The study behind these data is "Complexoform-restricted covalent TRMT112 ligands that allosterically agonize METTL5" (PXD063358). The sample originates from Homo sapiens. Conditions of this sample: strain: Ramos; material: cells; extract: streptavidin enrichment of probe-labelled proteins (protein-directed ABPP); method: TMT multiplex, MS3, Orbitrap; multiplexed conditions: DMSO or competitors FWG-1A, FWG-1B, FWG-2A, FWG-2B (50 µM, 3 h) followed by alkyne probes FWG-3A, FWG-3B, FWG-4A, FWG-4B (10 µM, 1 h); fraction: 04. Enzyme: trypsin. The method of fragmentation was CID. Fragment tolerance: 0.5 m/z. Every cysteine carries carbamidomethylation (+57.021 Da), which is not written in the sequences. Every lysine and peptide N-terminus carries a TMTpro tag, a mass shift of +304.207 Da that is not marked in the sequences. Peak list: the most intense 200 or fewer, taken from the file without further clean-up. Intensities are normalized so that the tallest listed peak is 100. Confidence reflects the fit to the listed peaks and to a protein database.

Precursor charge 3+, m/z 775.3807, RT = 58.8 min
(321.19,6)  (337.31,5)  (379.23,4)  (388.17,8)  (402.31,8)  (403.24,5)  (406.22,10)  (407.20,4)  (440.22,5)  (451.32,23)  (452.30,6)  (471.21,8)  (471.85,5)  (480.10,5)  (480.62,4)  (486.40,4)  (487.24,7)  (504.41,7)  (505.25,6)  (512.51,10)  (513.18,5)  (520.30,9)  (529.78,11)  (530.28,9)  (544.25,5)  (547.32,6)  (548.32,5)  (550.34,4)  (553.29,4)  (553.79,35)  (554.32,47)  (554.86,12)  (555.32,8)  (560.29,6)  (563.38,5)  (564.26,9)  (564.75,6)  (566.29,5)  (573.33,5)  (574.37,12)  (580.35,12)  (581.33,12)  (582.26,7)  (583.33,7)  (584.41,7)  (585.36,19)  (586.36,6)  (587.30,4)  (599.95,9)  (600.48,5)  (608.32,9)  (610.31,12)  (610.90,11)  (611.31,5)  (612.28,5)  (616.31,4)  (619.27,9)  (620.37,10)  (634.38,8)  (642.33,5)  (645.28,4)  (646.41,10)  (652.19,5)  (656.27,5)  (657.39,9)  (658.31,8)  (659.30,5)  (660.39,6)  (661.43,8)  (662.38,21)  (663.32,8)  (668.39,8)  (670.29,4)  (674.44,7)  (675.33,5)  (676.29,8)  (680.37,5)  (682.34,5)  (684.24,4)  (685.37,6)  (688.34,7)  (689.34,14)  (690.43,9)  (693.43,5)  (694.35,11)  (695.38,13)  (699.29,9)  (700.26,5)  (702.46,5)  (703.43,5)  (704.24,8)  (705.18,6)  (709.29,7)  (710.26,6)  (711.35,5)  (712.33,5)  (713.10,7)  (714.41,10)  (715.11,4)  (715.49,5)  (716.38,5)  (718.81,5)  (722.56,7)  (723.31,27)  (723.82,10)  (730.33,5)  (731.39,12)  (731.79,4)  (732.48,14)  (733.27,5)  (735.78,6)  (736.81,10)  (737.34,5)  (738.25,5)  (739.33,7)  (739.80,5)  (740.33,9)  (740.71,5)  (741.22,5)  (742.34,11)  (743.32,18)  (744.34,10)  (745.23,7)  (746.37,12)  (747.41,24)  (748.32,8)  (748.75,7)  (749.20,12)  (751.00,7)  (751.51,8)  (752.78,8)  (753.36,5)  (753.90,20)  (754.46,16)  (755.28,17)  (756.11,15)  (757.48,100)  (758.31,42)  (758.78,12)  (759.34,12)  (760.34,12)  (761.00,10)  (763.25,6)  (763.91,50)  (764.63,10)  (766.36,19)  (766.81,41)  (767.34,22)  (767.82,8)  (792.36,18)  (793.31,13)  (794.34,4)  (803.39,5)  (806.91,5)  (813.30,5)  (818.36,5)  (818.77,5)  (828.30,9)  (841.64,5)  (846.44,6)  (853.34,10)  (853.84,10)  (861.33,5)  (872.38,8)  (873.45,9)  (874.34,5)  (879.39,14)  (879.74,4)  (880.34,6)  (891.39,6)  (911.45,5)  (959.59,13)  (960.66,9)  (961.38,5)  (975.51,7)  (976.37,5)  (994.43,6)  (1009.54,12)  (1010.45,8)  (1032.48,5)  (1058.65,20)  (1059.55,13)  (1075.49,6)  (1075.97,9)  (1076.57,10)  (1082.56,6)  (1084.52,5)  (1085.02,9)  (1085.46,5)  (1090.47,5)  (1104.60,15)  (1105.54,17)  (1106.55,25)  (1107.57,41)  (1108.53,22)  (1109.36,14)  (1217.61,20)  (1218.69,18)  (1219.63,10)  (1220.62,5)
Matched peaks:
- 608.32: y5
- 695.38: y6 +S
- 792.36: y7 +P
- 879.39: y8 +S
- 994.43: y9 +D
- 554.32: y10^2 +N
- 547.32: b2 +EL
- 662.38: b3 +D
- 846.44: b5 +PS
- 959.59: b6 +L
- 1058.65: b7 +V
- 766.81: b12^2
- 406.22: a1
- 663.32: b3+i
- 960.66: b6+i
- 1059.55: b7+i
Sequences that fit: {"ELDPSLVSANDSPSGM(+15.99)QTR": "90%"}
Theoretical neutral mass: 2323.1286 Da | Error: -3.6 ppm | Matched intensity: 13% | Bonds covered: 11 of 18 | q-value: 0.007 | Stretches of unproven order: E1-L2, P4-S5, S8-A9, G15-R19